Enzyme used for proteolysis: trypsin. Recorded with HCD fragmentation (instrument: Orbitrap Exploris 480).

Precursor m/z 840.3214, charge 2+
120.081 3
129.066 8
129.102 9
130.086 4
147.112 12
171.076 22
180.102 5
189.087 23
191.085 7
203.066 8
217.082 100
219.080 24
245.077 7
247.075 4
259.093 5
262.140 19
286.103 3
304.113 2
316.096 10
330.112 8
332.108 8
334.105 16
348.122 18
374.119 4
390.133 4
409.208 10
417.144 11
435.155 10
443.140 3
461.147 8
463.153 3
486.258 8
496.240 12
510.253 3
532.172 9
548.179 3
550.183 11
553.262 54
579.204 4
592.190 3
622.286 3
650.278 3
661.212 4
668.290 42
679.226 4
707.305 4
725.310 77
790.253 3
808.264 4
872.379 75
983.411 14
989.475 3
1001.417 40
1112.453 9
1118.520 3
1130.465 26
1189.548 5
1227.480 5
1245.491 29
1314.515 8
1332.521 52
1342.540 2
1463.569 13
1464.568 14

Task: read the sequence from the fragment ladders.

The neutral mass is 1678.628 Da for the 2+ precursor at m/z 840.3214.

We read the y series from the C-terminus, starting from water plus a proton (19.018):
y1 147.112: +128.094 = K
y2 262.140: +115.028 = D
y3 409.208: +147.068 = F
y4 496.240: +87.032 = S
y5 553.262: +57.022 = G
y6 668.290: +115.028 = tentatively D
y7 725.310: +57.020 = G
y8 872.379: +147.069 = F
y9 1001.417: +129.038 = E
y10 1130.465: +129.048 = E
y11 1245.491: +115.026 = D
y12 1332.521: +87.030 = S
y13 1463.569: +131.048 = M
Last y ion to MH+: 216.07 = possibly D + T, or E + S

b ions, from the N-terminus, starting at a proton (1.007):
b2 217.082: +216.075 = possibly C + L/I, or D + T, or E + S
b3 348.122: +131.040 = M
b4 435.155: +87.033 = S
b5 550.183: +115.028 = D
b6 679.226: +129.043 = E
b7 808.264: +129.038 = E

Result: <gap 216.075>MSDEEFG<gap 115.028>GSFDK, incomplete where a mass is shown.

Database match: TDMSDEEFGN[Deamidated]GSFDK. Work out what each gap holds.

216.075: TD, 216.075 by calculation
115.028: N[Deamidated], 115.027 by calculation
The peptide's calculated mass is 1678.630 Da.

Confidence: almost certain
Marked peaks: 120.08 (immonium F); 129.10 (y1-H2O); 130.09 (y1-NH3); 147.11 (y1); 189.09 (a2); 191.09 (internal MS-CO); 203.07 (internal SD); 217.08 (b2); 219.08 (internal MS); 245.08 (internal DE); 247.08 (internal DM); 259.09 (internal EE); 262.14 (y2); 316.10 (internal DMS-H2O); 330.11 (b3-H2O); 332.11 (internal SDE); 334.11 (internal DMS); 348.12 (b3); 374.12 (internal DEE); 409.21 (y3); 417.14 (b4-H2O); 435.16 (b4); 463.15 (internal MSDE); 496.24 (y4); 532.17 (b5-H2O); 550.18 (b5); 553.26 (y5); 650.28 (y6-H2O); 661.21 (b6-H2O); 668.29 (y6); 679.23 (b6); 707.31 (y7-H2O); 725.31 (y7); 790.25 (b7-H2O); 808.26 (b7); 872.38 (y8); 983.41 (y9-H2O); 1001.42 (y9); 1112.45 (y10-H2O); 1130.47 (y10); 1227.48 (y11-H2O); 1245.49 (y11); 1314.52 (y12-H2O); 1332.52 (y12); 1463.57 (y13); 1464.57 (y13 isotope)